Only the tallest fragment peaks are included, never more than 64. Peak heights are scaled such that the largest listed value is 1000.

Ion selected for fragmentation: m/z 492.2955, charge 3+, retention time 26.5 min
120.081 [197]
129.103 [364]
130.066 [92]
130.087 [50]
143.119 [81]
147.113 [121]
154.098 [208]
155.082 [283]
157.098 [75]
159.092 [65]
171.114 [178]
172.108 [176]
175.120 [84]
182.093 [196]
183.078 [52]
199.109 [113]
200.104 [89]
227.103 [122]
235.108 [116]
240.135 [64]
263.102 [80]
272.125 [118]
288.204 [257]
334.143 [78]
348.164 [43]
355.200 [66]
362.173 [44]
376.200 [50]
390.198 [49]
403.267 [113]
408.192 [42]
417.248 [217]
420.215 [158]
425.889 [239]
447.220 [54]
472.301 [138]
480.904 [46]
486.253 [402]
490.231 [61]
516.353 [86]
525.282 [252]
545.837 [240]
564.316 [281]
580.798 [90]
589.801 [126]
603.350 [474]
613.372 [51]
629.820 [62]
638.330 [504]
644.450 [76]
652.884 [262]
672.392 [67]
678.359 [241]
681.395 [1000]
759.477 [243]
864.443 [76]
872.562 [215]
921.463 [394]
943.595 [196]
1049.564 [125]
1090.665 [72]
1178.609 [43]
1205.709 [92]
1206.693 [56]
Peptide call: LGVDFAIDKLGAKK
Reliability: firm
Mods: none
Monoisotopic mass: 1473.8555 Da
Precursor error: +6.2 ppm
Cleavages seen: 11 of 13
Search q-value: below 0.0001
Protein match: High-affinity branched chain amino acid ABC transporter, periplasmic branched chain amino acid-binding protein (DVU_0547, Q72EN0)
Location: 153-166
Species: Nitratidesulfovibrio vulgaris
Observed mass: 1473.865 Da
Residues the ladder does not order: G11-K13
Fragment ions: immonium F 120.081 | y1-H2O 129.103 | y1-NH3 130.087 | a2 143.119 | y1 147.113 | b2 171.114 | int(GVD) 272.125 | int(DFA) 334.143 | int(VDF) 362.173 | y4 403.267 | y9++ 472.301 | y5 516.353 | y10++ 545.837 | y11++ 603.350 | y6 644.450 | y12++ 652.884 | y13-H2O++ 672.392 | y13++ 681.395 | y7 759.477 | y8 872.562 | y9 943.595 | y10 1090.665
Another precursor seems to contribute: QAPEKGWNFELR [z=3] - y1 175.120 | b2 200.104 | y2 288.204 | y3 417.248 | y4 564.316 | y5 678.359 | y6 864.443 | y7 921.463

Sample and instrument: Species listed for the study: Nitratidesulfovibrio vulgaris str. Hildenborough and Methanococcus maripaludis S2. Digestion of the proteins employed trypsin. Fragmentation was carried out by HCD, with Orbitrap Exploris 480 as the instrument.